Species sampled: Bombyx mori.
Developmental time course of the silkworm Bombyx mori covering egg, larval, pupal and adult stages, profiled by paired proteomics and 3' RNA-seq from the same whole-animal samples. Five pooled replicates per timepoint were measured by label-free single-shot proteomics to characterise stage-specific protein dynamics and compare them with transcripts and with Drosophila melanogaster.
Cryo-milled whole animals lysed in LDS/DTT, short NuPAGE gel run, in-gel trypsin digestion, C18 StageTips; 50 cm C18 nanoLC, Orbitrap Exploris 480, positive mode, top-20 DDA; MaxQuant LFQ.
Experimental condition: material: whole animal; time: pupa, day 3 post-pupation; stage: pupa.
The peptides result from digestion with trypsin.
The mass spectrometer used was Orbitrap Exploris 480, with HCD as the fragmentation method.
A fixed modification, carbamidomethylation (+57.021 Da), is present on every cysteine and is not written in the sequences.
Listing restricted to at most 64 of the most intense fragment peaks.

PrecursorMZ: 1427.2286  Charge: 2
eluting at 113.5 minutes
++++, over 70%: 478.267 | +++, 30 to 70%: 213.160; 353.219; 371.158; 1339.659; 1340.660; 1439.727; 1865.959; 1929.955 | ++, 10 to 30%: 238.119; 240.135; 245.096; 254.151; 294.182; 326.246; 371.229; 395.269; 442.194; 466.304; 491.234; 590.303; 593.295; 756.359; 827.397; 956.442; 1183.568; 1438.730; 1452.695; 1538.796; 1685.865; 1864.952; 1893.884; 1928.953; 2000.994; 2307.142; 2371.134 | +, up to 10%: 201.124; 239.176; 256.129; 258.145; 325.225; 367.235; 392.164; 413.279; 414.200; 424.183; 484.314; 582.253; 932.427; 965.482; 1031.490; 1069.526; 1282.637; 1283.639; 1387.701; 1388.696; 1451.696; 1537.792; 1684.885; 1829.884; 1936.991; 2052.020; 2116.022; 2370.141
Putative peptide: VIISAPSADAPM(ox)FVVGVNLEAYDPSFK, probability 0.99
Modified residues: oxidation on M12
Chemical formula: C131H201N29O40S
Error: +4.2 ppm
Bond coverage: 17 of 26
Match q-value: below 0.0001
Neutral mass: 2852.443 Da
Ions assigned:
294.182: y2
478.267: y4
593.295: y5
756.359: y6
827.397: y7
956.442: y8
1069.526: y9
1183.568: y10
1282.637: y11
1339.659: y12
1438.730: y13
1537.792: y14
1928.953: y17
2370.141: y22
213.160: b2
326.246: b3
413.279: b4
484.314: b5
1864.952: y17-CH4SO
395.269: b4-H2O
466.304: b5-H2O
201.124: int. IS
238.119: int. SAP-H2O
245.096: int. PM(ox)
256.129: int. SAP
371.158: int. PSAD
392.164: int. PM(ox)F
442.194: int. PSADA
491.234: int. PM(ox)FV
590.303: int. PM(ox)FVV
1283.639: y11 13C
1340.660: y12 13C
1439.727: y13 13C
1538.796: y14 13C